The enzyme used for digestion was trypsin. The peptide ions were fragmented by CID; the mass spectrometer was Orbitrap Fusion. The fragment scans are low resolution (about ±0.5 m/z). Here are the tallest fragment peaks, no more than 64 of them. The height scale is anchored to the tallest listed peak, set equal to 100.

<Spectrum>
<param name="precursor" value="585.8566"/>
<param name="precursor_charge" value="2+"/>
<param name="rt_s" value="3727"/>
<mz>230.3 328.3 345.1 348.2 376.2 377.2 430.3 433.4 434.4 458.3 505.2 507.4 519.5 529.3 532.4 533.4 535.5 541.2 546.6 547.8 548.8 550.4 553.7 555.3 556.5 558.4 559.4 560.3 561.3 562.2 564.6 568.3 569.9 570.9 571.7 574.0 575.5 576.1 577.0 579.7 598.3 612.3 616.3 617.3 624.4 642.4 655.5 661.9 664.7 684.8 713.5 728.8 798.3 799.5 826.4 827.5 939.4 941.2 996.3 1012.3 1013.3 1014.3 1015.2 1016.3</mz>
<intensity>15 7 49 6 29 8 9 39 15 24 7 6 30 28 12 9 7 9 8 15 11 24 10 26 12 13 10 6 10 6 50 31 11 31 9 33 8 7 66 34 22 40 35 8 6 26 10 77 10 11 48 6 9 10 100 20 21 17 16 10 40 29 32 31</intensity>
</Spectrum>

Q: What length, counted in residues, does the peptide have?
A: 9 amino acid residues.

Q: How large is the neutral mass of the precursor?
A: 1169.699 Da, the result of (m/z minus 1.00728) times 2.

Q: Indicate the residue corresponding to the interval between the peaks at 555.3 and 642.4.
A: Gap of 87.1 observed, consistent with residue mass 87.0 for serine (S).

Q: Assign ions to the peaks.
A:
m/z 555.3: y5
m/z 642.4: y6
m/z 713.5: y7
m/z 529.3: b3
m/z 616.3: b4
m/z 328.3: y3-17
m/z 624.4: y6-18
m/z 348.2: y7-18^2
m/z 598.3: b4-18
m/z 430.3: a2
m/z 345.1: y3 or b1
m/z 458.3: y4 or b2
m/z 826.4: y8 or b6
m/z 577.0: precursor-18^2
m/z 556.5: y5 M+1
m/z 617.3: b4 M+1

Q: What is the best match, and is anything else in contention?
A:
  [+229.1629]-DLASPLIGR, very high, 99%

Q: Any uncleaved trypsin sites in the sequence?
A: None were missed.

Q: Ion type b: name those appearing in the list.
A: b3 and b4.